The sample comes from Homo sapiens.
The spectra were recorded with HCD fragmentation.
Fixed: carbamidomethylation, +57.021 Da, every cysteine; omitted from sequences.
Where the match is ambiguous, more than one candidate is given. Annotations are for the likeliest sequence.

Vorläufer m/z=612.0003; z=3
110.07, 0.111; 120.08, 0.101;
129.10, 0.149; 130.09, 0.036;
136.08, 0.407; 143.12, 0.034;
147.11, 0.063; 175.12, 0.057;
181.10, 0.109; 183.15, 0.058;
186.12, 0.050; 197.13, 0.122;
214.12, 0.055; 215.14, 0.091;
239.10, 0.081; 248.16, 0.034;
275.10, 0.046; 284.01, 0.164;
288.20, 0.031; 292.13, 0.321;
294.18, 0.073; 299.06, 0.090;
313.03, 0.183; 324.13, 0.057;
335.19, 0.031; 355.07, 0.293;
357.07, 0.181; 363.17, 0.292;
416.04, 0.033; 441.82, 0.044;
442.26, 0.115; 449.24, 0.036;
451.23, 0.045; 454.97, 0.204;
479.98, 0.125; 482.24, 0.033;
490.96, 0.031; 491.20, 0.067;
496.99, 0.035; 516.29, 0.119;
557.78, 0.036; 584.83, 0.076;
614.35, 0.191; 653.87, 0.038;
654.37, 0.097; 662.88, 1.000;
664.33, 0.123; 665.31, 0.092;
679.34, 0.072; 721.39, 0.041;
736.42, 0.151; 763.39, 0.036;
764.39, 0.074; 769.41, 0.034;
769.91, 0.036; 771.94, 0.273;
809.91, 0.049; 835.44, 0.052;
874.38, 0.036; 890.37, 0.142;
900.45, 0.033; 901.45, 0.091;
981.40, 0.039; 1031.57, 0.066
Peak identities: 175.12 [y1], 1031.57 [y9], 516.29 [y9²⁺], 614.35 [y11²⁺], 662.88 [y12²⁺], 736.42 [y13²⁺], 771.94 [y14²⁺], 292.13 [b2], 363.17 [b3], 653.87 [y12-H2O²⁺], 654.37 [y12-NH3²⁺], 275.10 [b2-NH3], 197.13 [PV internal], 294.18 [PPV internal], 120.08 [immonium F], 136.08 [immonium Y]
Rank 1: YQAFPPVPNPPRPPTR
Probability correct: 90%
Modifications: none; Calculated mass: 1832.9686 Da; Protein: Beta-arrestin-2 (ARRB2, P32121); Protein positions: 85-100; Taxon: Homo sapiens